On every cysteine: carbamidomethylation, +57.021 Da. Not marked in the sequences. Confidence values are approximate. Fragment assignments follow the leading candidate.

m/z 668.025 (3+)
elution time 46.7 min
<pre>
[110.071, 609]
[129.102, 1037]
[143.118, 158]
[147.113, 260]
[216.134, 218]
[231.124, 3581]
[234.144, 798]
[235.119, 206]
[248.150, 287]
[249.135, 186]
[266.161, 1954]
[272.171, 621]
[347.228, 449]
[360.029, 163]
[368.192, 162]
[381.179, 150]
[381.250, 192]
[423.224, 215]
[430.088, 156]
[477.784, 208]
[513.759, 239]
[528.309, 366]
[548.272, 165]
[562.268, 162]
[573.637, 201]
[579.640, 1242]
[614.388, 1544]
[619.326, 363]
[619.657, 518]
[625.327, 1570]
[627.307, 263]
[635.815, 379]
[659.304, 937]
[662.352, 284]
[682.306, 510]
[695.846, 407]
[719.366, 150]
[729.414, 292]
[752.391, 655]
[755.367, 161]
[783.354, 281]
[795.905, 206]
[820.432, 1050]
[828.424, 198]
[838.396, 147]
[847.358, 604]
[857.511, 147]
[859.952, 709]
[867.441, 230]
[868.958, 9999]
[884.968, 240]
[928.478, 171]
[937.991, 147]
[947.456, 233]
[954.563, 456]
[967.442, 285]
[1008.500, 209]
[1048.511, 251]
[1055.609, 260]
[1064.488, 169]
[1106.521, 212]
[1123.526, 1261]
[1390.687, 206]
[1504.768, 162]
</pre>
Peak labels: y1 +K at 147.113, y2 +S at 234.144, y3 +I at 347.228, y6 +PAV at 614.388, y7 +D at 729.414, y8 +K at 857.511, y9 +P at 954.563, y9^2 at 477.784, y10 +T at 1055.609, y10^2 at 528.309, y16^2 at 820.432, y17^2 +P at 868.958, y17^3 at 579.640, y18^3 +H at 625.327, b2 +KH at 266.161, b9 at 947.456, b10 +T at 1048.511, b16^2 at 828.424, b17^2 +I at 884.968, b18^2 +S at 928.478, y1-H2O at 129.102, y2-H2O at 216.134, y17-H2O^2 at 859.952, b2-H2O at 248.150, b2-NH3 at 249.135, p-NH3^3 at 662.352, HP internal at 235.119, PAVI internal at 381.250, PPVE internal at 423.224, Imm-H at 110.071
Proposed sequence: KHPPVESGDTPKDPAVISK
Assignment confidence: 0.99
PTMs: none | Molecular formula: C88H144N24O29 | Cleavages seen: 11 of 18 | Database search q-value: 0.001 | Stretches of unproven order: P4-D9, P14-V16

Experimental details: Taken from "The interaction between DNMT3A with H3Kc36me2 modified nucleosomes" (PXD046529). The sample was taken from Homo sapiens. The peptides come from proteins digested with trypsin. The instrument used was Orbitrap Fusion Lumos.